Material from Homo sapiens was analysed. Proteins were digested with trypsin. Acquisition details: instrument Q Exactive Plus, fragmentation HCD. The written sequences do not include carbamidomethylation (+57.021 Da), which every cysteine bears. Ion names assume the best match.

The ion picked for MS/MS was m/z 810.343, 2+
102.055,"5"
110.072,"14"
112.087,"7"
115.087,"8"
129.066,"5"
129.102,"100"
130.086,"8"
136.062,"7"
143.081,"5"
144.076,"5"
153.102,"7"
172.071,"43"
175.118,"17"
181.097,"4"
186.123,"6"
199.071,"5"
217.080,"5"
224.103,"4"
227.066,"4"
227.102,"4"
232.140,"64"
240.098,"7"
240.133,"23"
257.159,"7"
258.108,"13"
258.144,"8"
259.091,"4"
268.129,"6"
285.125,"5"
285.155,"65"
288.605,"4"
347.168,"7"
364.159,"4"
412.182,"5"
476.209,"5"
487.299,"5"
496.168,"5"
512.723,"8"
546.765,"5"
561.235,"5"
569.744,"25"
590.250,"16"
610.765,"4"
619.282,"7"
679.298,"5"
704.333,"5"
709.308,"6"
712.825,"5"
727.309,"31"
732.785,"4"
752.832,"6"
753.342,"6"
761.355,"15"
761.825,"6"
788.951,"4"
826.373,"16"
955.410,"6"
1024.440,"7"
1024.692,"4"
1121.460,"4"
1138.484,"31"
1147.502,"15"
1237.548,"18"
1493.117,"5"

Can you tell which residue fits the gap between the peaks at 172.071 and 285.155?
The observed gap, 113.084, agrees with the residue mass of leucine or isoleucine (L/I), 113.084.

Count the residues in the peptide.
It contains 14 residues.

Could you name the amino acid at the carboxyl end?
R (arginine).

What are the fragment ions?
175.118 is y1 +R; 232.140 is y2 +G; 347.168 is y3 +D; 476.209 is y4 +E; 590.250 is y5 +N; 727.309 is y6 +H; 826.373 is y7 +V; 955.410 is y8 +E; 172.071 is b2 +NG; 285.155 is b3 +L; 709.308 is y6-18; 1024.440 is y9-98; 512.723 is y9-98(2+); 1138.484 is y10-98; 569.744 is y10-98(2+); 1237.548 is y11-98; 619.282 is y11-98(2+); 704.333 is y13-98(2+); 268.129 is b3-17; 144.076 is a2; 257.159 is a3; 761.355 is prec-98(2+); 102.055 is Imm-E; 110.072 is Imm-H; 112.087 is Imm-R-17

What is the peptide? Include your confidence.
NGLVNS(ph)EVHNEDGR (99%)

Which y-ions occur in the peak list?
y1, y2, y3, y4, y5, y6, y7 and y8.

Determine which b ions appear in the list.
b2 and b3.